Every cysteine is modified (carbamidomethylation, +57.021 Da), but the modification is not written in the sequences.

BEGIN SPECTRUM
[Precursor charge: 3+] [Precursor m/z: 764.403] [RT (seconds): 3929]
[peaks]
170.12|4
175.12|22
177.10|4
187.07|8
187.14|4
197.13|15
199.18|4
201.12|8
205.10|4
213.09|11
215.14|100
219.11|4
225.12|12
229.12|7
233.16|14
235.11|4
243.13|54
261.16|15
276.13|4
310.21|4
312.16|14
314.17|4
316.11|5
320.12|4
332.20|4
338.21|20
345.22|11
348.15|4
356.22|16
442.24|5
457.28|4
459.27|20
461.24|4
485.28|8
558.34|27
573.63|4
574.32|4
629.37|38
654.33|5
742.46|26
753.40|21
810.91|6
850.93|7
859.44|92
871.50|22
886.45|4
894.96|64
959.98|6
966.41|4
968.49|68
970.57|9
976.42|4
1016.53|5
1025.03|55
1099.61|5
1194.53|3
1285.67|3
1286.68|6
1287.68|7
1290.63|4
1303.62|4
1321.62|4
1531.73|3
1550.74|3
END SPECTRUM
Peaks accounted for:
175.12  y1+
201.12  internal EV-CO
213.09  internal PD
215.14  a2+
219.11  internal FA
225.12  b2-H2O+
229.12  internal EV
233.16  internal LF-CO
243.13  b2+
261.16  internal LF
312.16  internal PDV
314.17  internal DVV
332.20  internal LFA
338.21  b3-H2O+
345.22  y3+
356.22  b3+
442.24  y4-NH3+
459.27  y4+
485.28  b4-H2O+
558.34  y5+
574.32  b5+
629.37  y6+
654.33  y12++
742.46  y7+
753.40  y14++
810.91  y15++
850.93  y16-NH3++
859.44  y16++
871.50  y8+
886.45  y17-NH3++
894.96  y17++
959.98  y18-NH3++
968.49  y18++
970.57  y9+
1016.53  y19-NH3++
1025.03  y19++
1099.61  y10+
1290.63  y12-NH3+
1303.62  b12-H2O+
1321.62  b12+
1531.73  b14-H2O+
ID: EILFAPDVVGEEVELAVNGLR plus a sodium ion in place of a proton (+21.982 Da), site not determined
How sure: 90%
Organism: Coprothermobacter proteolyticus

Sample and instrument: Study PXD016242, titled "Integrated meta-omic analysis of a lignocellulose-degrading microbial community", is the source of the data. Experimental condition: organism: SEM1b microbial consortium (Ruminiclostridium thermocellum, Coprothermobacter proteolyticus, Methanothermobacter thermautotrophicus and others); material: cells from culture; medium: spruce cellulose medium; time: 18 h. Digested with trypsin. Instrument and fragmentation method: Q Exactive, HCD.